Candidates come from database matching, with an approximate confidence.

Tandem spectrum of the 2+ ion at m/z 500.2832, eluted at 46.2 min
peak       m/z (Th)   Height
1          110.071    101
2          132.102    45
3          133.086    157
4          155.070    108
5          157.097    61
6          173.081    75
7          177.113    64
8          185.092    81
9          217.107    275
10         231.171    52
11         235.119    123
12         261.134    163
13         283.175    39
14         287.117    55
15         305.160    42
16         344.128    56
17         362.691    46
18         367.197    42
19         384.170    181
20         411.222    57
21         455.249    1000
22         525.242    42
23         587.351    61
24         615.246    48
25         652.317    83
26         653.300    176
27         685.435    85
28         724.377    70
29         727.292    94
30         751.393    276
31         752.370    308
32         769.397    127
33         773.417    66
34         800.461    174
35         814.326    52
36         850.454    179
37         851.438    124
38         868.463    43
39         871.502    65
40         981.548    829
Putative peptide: QADARQVVL, probability 0.99
Modifications: none; Theoretical neutral mass: 998.5509 Da; Cleavages seen: 5 of 8; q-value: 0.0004; Observed mass: 998.552 Da
Interpreted peaks:
132.102 y1
231.171 y2
685.435 y6
800.461 y7
871.502 y8
769.397 b7
868.463 b8
525.242 b5-NH3
652.317 b6-H2O
653.300 b6-NH3
752.370 b7-NH3
850.454 b8-H2O
851.438 b8-NH3
Another precursor seems to contribute: SPSPMDPHM [z=2] - b2 185.092, y2 287.117, y3 384.170, b6 615.246, y6 727.292, y7 814.326

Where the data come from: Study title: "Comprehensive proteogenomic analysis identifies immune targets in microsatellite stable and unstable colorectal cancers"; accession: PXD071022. Taxonomy: Homo sapiens. No protease digestion was performed before the peptides were measured. For these measurements the instrument was Orbitrap Ascend.